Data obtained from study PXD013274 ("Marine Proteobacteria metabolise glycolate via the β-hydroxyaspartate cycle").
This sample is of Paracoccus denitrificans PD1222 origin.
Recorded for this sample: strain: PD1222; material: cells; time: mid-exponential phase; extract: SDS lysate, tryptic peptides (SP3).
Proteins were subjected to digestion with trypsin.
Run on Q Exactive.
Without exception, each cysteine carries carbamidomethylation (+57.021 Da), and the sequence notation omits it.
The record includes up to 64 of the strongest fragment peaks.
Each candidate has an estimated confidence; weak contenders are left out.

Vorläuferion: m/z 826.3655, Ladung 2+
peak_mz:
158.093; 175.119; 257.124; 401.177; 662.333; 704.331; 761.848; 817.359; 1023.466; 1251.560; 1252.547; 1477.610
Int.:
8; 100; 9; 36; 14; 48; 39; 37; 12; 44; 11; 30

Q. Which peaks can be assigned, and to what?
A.
- y1, 175.119
- y5, 662.333
- y8, 1023.466
- y10, 1251.560
- y11^2, 704.331
- y12^2, 761.848
- b3, 401.177
- b12, 1477.610
- y1-NH3, 158.093
- prec-H2O^2, 817.359

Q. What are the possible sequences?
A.
* EDRPMTMEMIQDR: 0.99

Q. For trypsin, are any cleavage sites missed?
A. No, none.

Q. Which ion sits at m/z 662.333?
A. mz=662.333; ion=y5; description=the last 5 residues (MIQDR), charge 1+

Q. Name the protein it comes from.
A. Peptidase inhibitor I78 family protein (Pden_1307, A1B1L8), residues 66 to 78.

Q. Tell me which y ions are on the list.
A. y1, y5, y8, y10, y11 and y12.